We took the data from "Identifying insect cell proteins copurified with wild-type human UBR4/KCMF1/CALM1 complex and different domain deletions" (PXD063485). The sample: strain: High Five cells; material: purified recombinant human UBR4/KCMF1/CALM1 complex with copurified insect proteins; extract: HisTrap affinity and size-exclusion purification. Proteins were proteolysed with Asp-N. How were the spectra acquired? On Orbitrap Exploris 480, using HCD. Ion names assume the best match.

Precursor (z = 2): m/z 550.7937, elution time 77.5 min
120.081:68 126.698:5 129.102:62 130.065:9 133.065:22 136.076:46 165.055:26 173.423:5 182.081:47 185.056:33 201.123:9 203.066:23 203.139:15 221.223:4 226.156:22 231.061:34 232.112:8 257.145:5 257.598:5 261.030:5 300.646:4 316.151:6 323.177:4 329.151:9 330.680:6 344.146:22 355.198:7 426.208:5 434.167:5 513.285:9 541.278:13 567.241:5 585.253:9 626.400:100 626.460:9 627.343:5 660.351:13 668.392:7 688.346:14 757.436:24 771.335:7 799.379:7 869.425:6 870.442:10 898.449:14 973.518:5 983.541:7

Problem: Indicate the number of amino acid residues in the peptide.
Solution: The peptide has 10 residues.

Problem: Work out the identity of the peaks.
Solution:
203.139 y2
626.400 y6
757.436 y7
231.061 b2
344.146 b3
799.379 b7
898.449 b8
203.066 a2
316.151 a3

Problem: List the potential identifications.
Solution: DDLMPRAVLA (very strong)

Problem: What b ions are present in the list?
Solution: b2, b3, b7 and b8.